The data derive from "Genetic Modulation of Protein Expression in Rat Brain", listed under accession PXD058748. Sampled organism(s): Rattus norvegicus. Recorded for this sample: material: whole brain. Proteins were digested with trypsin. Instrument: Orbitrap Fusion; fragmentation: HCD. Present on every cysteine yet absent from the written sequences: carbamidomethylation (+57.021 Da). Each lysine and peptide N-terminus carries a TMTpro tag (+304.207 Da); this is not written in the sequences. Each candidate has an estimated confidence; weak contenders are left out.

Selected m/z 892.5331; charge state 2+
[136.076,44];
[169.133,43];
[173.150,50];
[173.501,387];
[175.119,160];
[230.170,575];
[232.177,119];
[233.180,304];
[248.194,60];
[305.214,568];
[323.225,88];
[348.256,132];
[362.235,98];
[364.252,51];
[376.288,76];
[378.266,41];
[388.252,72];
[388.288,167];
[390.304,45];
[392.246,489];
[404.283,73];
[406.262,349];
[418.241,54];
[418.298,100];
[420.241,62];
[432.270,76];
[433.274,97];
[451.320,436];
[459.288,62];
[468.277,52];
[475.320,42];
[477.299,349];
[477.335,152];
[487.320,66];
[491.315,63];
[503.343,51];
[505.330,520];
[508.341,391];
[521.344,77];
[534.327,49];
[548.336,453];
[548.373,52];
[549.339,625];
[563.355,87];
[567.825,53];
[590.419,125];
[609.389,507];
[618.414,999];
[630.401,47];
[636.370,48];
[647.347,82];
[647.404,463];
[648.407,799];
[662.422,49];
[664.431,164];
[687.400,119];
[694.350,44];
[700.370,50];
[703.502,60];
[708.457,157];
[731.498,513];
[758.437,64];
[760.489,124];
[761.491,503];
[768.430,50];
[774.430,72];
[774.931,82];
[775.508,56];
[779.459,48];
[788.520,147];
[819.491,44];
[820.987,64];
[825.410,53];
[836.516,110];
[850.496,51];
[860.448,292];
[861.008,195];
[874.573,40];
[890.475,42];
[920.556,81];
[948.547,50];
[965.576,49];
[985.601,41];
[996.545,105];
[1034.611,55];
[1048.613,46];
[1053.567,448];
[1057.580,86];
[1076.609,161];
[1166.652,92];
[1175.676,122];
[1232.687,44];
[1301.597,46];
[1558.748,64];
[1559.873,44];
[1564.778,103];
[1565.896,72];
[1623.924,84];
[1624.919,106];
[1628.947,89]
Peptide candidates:
1. SLLIGCQVTGK: 99%
Mass error: -0.4 ppm
Bonds covered: 10 of 10
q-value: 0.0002
Protein match: ATP-sensitive inward rectifier potassium channel 10 (Kcnj10, P49655)
Species: Rattus norvegicus
Order taken from the database: none
Matched peaks:
451.32: y1 +K
508.34: y2 +G
609.39: y3 +T
708.46: y4 +V
836.52: y5 +Q
996.55: y6 +C
1053.57: y7 +G
1166.65: y8 +I
392.25: b1 +S
505.33: b2 +L
618.41: b3 +L
731.50: b4 +I
788.52: b5 +G
948.55: b6 +C
1076.61: b7 +Q
1175.68: b8 +V
491.32: y2-NH3
819.49: y5-NH3
487.32: b2-H2O
364.25: a1
477.34: a2
590.42: a3
703.50: a4
920.56: a6
1048.61: a7
305.21: tag ion